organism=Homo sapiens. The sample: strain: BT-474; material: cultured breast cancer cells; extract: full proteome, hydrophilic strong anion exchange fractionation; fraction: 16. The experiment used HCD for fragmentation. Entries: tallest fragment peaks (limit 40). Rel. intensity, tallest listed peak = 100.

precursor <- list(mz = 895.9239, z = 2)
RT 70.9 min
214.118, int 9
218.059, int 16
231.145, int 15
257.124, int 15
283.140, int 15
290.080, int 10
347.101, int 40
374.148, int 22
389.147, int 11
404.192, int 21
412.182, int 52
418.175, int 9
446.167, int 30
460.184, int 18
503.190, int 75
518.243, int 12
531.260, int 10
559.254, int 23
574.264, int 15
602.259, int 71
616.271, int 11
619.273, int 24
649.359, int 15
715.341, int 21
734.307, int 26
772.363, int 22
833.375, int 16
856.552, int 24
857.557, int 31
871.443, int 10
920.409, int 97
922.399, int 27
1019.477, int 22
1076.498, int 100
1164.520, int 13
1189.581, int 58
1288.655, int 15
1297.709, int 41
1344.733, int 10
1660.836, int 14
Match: (+43.01)-LGC(+57.02)EVLGVSVDSQFTH [confident]
Theoretical neutral mass: 1789.8305 Da | Precursor mass error: +1.5 ppm | Explained intensity: 66% | From protein: Peroxiredoxin-2 (PRDX2, P32119) | Location: 68-83 | Taxon: Homo sapiens | Order taken from the database: L1-G2, D11-Q13, T15-H16
Assignments:
214.118, int 9 <b2>
218.059, int 16 <int. GC(+57.02)>
231.145, int 15 <?>
257.124, int 15 <y2>
283.140, int 15 <?>
290.080, int 10 <int. C(+57.02)E>
347.101, int 40 <int. GC(+57.02)E>
374.148, int 22 <b3>
389.147, int 11 <int. C(+57.02)EV>
404.192, int 21 <y3>
412.182, int 52 <?>
418.175, int 9 <?>
446.167, int 30 <int. GC(+57.02)EV>
460.184, int 18 <?>
503.190, int 75 <b4>
518.243, int 12 <?>
531.260, int 10 <?>
559.254, int 23 <?>
574.264, int 15 <a5>
602.259, int 71 <b5>
616.271, int 11 <?>
619.273, int 24 <?>
649.359, int 15 <?>
715.341, int 21 <b6>
734.307, int 26 <y6>
772.363, int 22 <b7>
833.375, int 16 <y7>
856.552, int 24 <?>
857.557, int 31 <?>
871.443, int 10 <?>
920.409, int 97 <y8>
922.399, int 27 <?>
1019.477, int 22 <y9>
1076.498, int 100 <y10>
1164.520, int 13 <?>
1189.581, int 58 <y11>
1288.655, int 15 <y12>
1297.709, int 41 <?>
1344.733, int 10 <?>
1660.836, int 14 <?>